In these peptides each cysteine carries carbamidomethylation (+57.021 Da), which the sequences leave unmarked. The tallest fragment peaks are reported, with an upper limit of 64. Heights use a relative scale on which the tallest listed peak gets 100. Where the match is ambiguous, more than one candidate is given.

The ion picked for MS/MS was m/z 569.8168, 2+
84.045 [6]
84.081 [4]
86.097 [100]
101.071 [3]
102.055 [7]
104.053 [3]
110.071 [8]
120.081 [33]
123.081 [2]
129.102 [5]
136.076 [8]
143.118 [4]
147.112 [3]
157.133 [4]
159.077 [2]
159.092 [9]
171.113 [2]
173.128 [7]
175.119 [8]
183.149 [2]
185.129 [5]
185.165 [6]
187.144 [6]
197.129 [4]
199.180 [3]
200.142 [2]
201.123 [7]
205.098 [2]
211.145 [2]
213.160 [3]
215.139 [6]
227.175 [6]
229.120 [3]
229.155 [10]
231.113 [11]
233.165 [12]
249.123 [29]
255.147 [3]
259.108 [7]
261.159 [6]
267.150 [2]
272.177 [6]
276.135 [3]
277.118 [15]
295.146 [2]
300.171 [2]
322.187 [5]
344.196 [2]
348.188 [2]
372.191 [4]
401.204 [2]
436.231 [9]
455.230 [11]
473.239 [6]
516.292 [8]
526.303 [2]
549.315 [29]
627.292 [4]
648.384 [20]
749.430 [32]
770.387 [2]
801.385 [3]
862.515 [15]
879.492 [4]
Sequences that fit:
1) EFLTVLNFR: 0.99
Chemical formula: C54H83N13O14
Monoisotopic mass: 1137.6182 Da
Error: +0.7 ppm
Explained intensity: 70%
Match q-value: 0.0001
Neutral mass: 1137.619 Da
Stretches of unproven order: E1-F2
Assigned peaks: [(175.119, "y1 +R"), (322.187, "y2 +F"), (436.231, "y3 +N"), (549.315, "y4 +L"), (648.384, "y5 +V"), (749.430, "y6 +T"), (862.515, "y7 +L"), (277.118, "b2 +EF"), (259.108, "b2-H2O"), (372.191, "b3-H2O"), (473.239, "b4-H2O"), (102.055, "a1"), (249.123, "a2"), (173.128, "int(TV-CO)"), (185.165, "int(VL-CO)"), (187.144, "int(LT-CO)"), (197.129, "int(LT-H2O)"), (201.123, "int(TV)"), (213.160, "int(VL)"), (215.139, "int(LT)"), (233.165, "int(FL-CO)"), (261.159, "int(FL)"), (84.045, "E-H2O immonium"), (86.097, "L/I immonium"), (120.081, "F immonium")]

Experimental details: In terms of species, the sample is from Giardia lamblia ATCC 50803. Recorded for this sample: material: trophozoite cells; medium: TYI-S-33; strain: WB-C6; genotype: parental, metronidazole sensitive. The enzyme used for digestion was trypsin. Instrument: Q Exactive Plus, HCD.